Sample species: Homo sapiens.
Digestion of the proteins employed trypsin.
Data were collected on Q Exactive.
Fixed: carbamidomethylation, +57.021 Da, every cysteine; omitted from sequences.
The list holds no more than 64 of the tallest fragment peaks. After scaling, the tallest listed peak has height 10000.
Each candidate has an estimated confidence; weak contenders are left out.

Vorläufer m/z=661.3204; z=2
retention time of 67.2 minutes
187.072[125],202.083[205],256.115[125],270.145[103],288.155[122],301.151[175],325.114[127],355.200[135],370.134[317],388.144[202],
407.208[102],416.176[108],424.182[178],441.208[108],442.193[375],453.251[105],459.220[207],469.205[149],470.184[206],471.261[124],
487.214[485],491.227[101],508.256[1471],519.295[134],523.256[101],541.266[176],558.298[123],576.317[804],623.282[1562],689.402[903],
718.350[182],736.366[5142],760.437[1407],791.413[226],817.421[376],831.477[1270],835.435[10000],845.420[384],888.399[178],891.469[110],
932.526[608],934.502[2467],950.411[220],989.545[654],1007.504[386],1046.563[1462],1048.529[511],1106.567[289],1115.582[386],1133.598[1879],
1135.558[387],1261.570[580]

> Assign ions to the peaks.
m/z 407.208: y3
m/z 508.256: y4
m/z 623.282: y5
m/z 736.366: y6
m/z 835.435: y7
m/z 934.502: y8
m/z 187.072: b2
m/z 388.144: b4
m/z 487.214: b5
m/z 491.227: y4-17
m/z 718.350: y6-18
m/z 817.421: y7-18
m/z 370.134: b4-18
m/z 469.205: b5-18
m/z 470.184: b5-17
m/z 459.220: a5
m/z 202.083: int SN
m/z 301.151: int SNV
m/z 416.176: int DSNV

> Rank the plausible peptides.
ADSNVVLDTTMR [0.90]